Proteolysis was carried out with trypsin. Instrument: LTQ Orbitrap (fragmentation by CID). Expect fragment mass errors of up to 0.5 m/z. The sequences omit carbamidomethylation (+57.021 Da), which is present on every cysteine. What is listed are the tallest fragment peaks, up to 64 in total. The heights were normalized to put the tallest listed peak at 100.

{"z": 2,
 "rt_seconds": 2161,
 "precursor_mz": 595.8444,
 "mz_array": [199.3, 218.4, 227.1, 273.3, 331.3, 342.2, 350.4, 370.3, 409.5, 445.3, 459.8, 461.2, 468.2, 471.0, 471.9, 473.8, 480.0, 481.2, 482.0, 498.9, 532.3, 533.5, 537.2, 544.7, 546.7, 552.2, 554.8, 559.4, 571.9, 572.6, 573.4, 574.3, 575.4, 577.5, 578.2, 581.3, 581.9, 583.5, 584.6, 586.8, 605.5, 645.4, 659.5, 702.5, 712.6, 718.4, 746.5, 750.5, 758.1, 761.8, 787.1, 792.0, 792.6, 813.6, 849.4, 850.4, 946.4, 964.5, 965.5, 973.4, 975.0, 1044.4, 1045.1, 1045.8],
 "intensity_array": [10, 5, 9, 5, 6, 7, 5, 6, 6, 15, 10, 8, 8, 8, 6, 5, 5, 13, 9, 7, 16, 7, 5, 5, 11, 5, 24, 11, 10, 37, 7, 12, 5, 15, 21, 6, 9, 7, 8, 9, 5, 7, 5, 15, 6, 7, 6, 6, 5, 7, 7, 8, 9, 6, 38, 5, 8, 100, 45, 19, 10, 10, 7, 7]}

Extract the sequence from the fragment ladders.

Precursor record: m/z 595.8444 | charge 2+ | neutral mass 1189.674 Da.

With water plus a proton (19.018) as the starting point, the y ladder from the C-terminus reads:
y? 331.3: +312.3 = tentatively R + R
y? 445.3: +114.0 = N
y? 532.3: +87.0 = S
y? 645.4: +113.1 = L/I
y? 702.5: +57.1 = G
y? 849.4: +146.9 = F
y? 964.5: +115.1 = D
Final y -> MH+: 226.2 = perhaps E + P, or L/I + L/I (order unknown)

b ladder, starting at 1.007 for a proton, read from the N-terminus:
b2 227.1: +226.1 = perhaps E + P, or L/I + L/I (order unknown)
b3 342.2: +115.1 = D
b? 659.5: +317.3 = perhaps M + W (order unknown)
b? 746.5: +87.0 = S
b? 973.4: +226.9 = perhaps A + R, or K/Q + V, or L/I + N (order unknown)
b? 1044.4: +71.0 = A
From the end of the b ladder to the whole peptide (MH+, less water): 128.3 = K/Q

The complement of y 331.3 lies 113.0 from b 973.4: L/I

That gives [gap 226.1]DFGLSNLA(K/Q); these steps do not settle the rest. L stands for leucine or isoleucine, which have the same mass.

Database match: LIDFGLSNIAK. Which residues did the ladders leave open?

226.1 Da is LI, whose residues add up to 226.168.
Whole peptide: calculated 1189.671 Da, measured 1189.674.

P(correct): 99%
Peak labels:
m/z 964.5: y9
m/z 965.5: y9 M+1
m/z 849.4: y8
m/z 973.4: b9
m/z 532.3: y5
m/z 702.5: y7
m/z 445.3: y4
m/z 1044.4: b10
m/z 199.3: a2
m/z 227.1: b2
m/z 586.8: prec-H2O^2+
m/z 471.0: b4-H2O
m/z 461.2: a4
m/z 645.4: y6
m/z 342.2: b3
m/z 533.5: y5 M+1
m/z 718.4: a7
m/z 746.5: b7
m/z 331.3: y3
m/z 850.4: y8 M+1
m/z 659.5: b6